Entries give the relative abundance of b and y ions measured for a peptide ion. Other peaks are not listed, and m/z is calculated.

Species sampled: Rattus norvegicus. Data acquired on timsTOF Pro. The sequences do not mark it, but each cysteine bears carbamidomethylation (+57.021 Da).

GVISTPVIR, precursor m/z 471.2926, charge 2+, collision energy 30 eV
270.181	232	b3
288.203	292	y2
357.213	256	b4
387.271	250	y3
484.324	319	y4
585.372	229	y5
654.382	132	b7
672.404	999	y6
767.466	90	b8
785.488	292	y7

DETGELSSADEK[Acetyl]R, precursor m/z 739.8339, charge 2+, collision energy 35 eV
245.077	706	b2
345.224	392	y2
346.124	335	b3
403.146	330	b4
474.267	204	y3
532.189	251	b5
589.294	424	y4
645.273	241	b6
660.331	445	y5
732.305	58	b7
747.363	146	y6
834.395	999	y7
890.374	356	b9
947.479	178	y8
1076.522	251	y9
1133.543	241	y10
1234.591	256	y11

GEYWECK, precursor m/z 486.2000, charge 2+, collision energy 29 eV
307.143	975	y2
350.135	927	b3
436.186	999	y3
622.265	795	y4
785.329	770	y5
825.287	891	b6

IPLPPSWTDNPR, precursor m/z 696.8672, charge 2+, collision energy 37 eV
272.172	833	y2
386.215	819	y3
501.242	500	y4
602.289	999	y5
605.366	694	b6
788.369	527	y6
875.401	999	y7
972.453	430	y8
1069.506	694	y9
1121.563	125	b10
1182.590	153	y10

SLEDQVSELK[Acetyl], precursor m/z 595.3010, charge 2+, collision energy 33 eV
330.166	628	b3
445.193	655	b4
518.282	500	y4
573.251	742	b5
617.350	405	y5
672.320	486	b6
745.409	985	y6
860.436	999	y7
989.479	412	y8

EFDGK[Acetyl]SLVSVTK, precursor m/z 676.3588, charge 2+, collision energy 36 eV
248.160	178	y2
277.118	303	b2
347.229	429	y3
392.145	40	b3
434.261	999	y4
533.329	461	y5
619.272	247	b5
646.413	453	y6
706.304	81	b6
733.445	821	y7
819.388	226	b7
903.551	125	y8
918.457	101	b8
960.572	368	y9
1075.599	676	y10
1205.605	40	b11
1222.668	73	y11

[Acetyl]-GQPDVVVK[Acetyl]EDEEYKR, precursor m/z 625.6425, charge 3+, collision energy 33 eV
303.214	112	y2
466.277	49	y3
569.772	8	y8++
595.320	83	y4
619.307	89	y9++
668.841	163	y10++
718.375	209	y11++
724.362	104	y5
775.888	71	y12++
824.415	999	y13++
839.389	78	y6
968.432	48	y7
1138.537	37	y8
1237.606	20	y9
1336.674	102	y10

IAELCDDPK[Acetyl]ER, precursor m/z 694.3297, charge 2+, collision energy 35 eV
304.162	312	y2
314.171	778	b3
427.255	193	b4
474.267	182	y3
571.320	999	y4
587.286	247	b5
686.347	410	y5
702.313	534	b6
801.374	505	y6
817.340	258	b7
961.404	523	y7
1074.488	174	y8
1084.498	189	b9
1203.531	102	y9
1274.568	454	y10